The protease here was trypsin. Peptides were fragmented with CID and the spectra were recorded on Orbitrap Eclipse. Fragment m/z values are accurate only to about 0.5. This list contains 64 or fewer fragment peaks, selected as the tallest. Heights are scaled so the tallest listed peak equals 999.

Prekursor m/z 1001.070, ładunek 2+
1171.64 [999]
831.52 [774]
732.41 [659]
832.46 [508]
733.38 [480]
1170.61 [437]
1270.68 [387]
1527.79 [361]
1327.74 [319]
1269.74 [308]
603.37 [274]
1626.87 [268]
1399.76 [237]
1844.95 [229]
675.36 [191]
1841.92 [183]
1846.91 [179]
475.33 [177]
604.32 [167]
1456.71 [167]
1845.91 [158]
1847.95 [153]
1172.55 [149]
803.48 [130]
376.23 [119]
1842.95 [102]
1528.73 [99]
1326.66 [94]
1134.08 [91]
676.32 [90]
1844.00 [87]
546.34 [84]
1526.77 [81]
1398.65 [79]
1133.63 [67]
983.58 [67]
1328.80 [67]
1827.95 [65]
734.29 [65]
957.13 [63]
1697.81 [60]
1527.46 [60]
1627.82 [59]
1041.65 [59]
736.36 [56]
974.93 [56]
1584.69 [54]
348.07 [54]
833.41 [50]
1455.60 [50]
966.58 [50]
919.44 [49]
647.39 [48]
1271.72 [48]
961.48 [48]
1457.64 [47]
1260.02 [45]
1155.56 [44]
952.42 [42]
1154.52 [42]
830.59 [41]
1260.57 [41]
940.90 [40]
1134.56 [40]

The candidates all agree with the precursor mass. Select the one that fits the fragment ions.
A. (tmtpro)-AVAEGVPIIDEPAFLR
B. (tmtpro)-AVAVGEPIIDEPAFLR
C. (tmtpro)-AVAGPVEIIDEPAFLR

A, peptide (tmtpro)-AVAEGVPIIDEPAFLR. Matched b and y ions stand at 15 for A, 13 for B and 11 for C.

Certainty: very strong
Annotation: 603.37 -> y5, 1170.61 -> y10, 1269.74 -> y11, 1326.66 -> y12, 1526.77 -> y14, 376.23 -> b1, 475.33 -> b2, 546.34 -> b3, 675.36 -> b4, 831.52 -> b6, 1041.65 -> b8, 1398.65 -> b11, 647.39 -> a4, 803.48 -> a6, 732.41 -> y6 or b5, 676.32 -> b4+i, 832.46 -> b6+i